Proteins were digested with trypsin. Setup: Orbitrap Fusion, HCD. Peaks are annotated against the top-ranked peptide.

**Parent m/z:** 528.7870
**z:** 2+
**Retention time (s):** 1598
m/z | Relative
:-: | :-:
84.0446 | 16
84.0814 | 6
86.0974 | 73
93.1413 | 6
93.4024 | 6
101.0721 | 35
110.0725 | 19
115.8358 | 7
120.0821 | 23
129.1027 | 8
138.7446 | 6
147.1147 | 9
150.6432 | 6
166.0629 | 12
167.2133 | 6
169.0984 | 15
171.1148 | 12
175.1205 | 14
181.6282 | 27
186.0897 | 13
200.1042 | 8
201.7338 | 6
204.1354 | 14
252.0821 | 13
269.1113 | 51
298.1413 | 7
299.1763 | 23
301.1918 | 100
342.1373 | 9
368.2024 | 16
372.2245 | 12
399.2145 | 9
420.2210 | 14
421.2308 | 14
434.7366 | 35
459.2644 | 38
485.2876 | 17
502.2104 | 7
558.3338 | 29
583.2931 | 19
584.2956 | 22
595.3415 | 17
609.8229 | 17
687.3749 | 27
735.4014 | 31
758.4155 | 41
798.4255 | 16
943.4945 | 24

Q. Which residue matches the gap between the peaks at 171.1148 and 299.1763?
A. The difference is 128.0615, which corresponds to glutamine (Q), residue mass 128.0586.

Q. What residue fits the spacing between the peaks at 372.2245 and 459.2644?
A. Observed difference: 87.0399. Matching residue: serine (S). Residue mass: 87.0320.

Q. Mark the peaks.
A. y1 (147.1147) | y2 (204.1354) | y3 (301.1918) | y4 (372.2245) | y5 (459.2644) | y6 (558.3338) | y7 (687.3749) | y8 (758.4155) | y10 (943.4945) | b2 (171.1148) | b3 (299.1763) | y1-H2O (129.1027) | y9-H2O^2 (434.7366) | int. AP (169.0984) | int. GQ (186.0897) | int. QA (200.1042) | imm(E-H2O) (84.0446) | imm(K-NH3) (84.0814) | imm(L/I) (86.0974) | imm(Q) (101.0721)

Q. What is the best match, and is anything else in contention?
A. LGQAEVSAPGK
Match probability: 0.99
Runners-up: none in contention

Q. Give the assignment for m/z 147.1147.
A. The peak at m/z 147.1147 comes from y1, that is, the last residue (K), charge 1+.

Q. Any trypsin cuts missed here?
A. No site was missed.

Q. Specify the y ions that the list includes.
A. y1, y2, y3, y4, y5, y6, y7, y8 and y10.

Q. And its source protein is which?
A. Hyperosmolality-gated Ca2+ permeable channel 2.4 (OSCA2.4, F4I248), residues 283 to 293; it is shared, with other genes numbering 2.